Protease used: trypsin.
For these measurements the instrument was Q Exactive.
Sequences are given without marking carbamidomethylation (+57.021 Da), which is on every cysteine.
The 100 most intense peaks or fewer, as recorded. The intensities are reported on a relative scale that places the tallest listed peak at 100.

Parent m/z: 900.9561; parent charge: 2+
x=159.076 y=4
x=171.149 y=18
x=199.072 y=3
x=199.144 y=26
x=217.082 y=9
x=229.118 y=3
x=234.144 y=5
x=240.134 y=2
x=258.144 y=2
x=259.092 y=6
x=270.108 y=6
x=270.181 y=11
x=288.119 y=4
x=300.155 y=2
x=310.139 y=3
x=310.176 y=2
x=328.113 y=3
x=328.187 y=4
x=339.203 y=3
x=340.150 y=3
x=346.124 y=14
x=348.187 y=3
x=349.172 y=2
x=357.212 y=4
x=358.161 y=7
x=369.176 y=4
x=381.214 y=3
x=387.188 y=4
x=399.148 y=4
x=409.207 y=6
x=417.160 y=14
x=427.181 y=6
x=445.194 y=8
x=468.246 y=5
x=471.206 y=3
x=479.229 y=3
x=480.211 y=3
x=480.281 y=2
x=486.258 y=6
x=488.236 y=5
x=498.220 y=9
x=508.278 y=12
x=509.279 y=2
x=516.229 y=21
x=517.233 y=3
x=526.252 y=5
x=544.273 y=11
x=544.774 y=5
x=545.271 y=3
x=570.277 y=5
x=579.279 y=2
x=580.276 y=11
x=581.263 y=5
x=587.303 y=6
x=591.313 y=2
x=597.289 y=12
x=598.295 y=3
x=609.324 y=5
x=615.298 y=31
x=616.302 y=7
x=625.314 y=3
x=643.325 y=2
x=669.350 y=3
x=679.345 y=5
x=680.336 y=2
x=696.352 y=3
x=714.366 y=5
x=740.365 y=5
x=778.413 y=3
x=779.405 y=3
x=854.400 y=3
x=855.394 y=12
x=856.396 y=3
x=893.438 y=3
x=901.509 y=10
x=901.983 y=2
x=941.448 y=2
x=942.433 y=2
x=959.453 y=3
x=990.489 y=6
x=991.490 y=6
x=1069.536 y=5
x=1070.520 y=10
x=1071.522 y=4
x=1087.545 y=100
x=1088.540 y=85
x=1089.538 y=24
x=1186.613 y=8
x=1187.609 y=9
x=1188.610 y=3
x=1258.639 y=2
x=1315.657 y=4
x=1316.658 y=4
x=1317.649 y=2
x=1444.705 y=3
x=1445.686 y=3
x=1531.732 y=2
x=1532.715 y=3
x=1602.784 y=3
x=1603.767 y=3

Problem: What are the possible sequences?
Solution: VVASEEVPPDVVTMNSK
Confidence in the match: near certain
Runners-up: -

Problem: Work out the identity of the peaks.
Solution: y2 = 234.144; y3 = 348.187; y4 = 479.229; y5 = 580.276; y6 = 679.345; y7 = 778.413; y8 = 893.438; y9 = 990.489; y10 = 1087.545; y10^2+ = 544.273; y11 = 1186.613; y12 = 1315.657; y13 = 1444.705; y14 = 1531.732; b2 = 199.144; b3 = 270.181; b4 = 357.212; b5 = 486.258; b6 = 615.298; b7 = 714.366; y10-H2O = 1069.536; y10-NH3 = 1070.520; b4-H2O = 339.203; b5-H2O = 468.246; b6-H2O = 597.289; b7-H2O = 696.352; a2 = 171.149; a6 = 587.303; int(AS) = 159.076; int(SE-H2O) = 199.072; int(SE) = 217.082; int(EV) = 229.118; int(VAS-H2O) = 240.134; int(VAS) = 258.144; int(EE) = 259.092; int(ASE-H2O) = 270.108; int(ASE) = 288.119; int(PPD) = 310.139; int(SEE-H2O) = 328.113; int(EEV-H2O) = 340.150; int(SEE) = 346.124; int(EEV) = 358.161; int(VASE) = 387.188; int(VPPD) = 409.207; int(ASEE) = 417.160; int(SEEV) = 445.194; int(PPDVV) = 508.278; int(PPDVVT) = 609.324; int(PPDVV) iso1 = 509.279; y10^2+ iso1 = 544.774; y10^2+ iso2 = 545.271; b6-H2O iso1 = 598.295; b6 iso1 = 616.302; y9 iso1 = 991.490; y10-NH3 iso1 = 1071.522; y10 iso1 = 1088.540; y10 iso2 = 1089.538; y11 iso1 = 1187.609; y11 iso2 = 1188.610; y12 iso1 = 1316.658

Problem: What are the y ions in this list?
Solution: y2, y3, y4, y5, y6, y7, y8, y9, y10, y11, y12, y13 and y14.

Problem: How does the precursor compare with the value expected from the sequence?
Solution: Calculated m/z: 900.9560; error: +0.1 ppm.